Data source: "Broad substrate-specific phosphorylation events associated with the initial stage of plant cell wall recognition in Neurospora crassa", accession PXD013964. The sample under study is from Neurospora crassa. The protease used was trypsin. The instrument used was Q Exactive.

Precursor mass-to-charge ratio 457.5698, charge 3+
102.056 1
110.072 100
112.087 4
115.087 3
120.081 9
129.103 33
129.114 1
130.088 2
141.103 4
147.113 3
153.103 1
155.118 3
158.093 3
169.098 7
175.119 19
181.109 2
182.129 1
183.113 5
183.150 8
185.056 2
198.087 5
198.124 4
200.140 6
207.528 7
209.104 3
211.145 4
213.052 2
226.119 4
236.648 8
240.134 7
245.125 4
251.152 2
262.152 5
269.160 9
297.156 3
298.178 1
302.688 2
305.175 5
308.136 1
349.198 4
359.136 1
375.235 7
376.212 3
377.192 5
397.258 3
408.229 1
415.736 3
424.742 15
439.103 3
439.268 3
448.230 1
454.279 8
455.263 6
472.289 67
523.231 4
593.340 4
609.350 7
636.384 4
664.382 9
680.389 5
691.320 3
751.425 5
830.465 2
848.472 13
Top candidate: KAS(+79.97)GVPAAHPLSR
Assignment confidence: 0.99
Other contenders: none
Elemental formula: C56H96N19O19P | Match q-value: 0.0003 | From protein: Enhancer of mRNA-decapping protein 3 (NCU00427, Q7RXT2) | Location: 411-423 | Species: Neurospora crassa | Order not shown by the fragments: K1-A2, S3-V5
Ion assignments: imm(H) (110.072); imm(R-NH3) (112.087); imm(R) (129.114); int(PA-CO) (141.103); y1-NH3 (158.093); int(PA) (169.098); y1 (175.119); int(AH-CO) (181.109); b2-H2O (182.129); b2-NH3 (183.113); int(PL-CO) (183.150); b2 (200.140); int(AH) (209.104); int(PL) (211.145); y4²⁺ (236.648); int(PAA) (240.134); y2-NH3 (245.125); y2 (262.152); b3-H3PO4 (269.160); int(PLS) (298.178); y5²⁺ (305.175); y3 (375.235); y7²⁺ (376.212); int(PAAH) (377.192); y8-H2O²⁺ (415.736); y8²⁺ (424.742); y4-H2O (454.279); y4-NH3 (455.263); y4 (472.289); b5 (523.231); b7-H3PO4 (593.340); y5 (609.350); b8-H3PO4 (664.382); y6 (680.389); b7 (691.320); y7 (751.425); y8-H2O (830.465); y8 (848.472)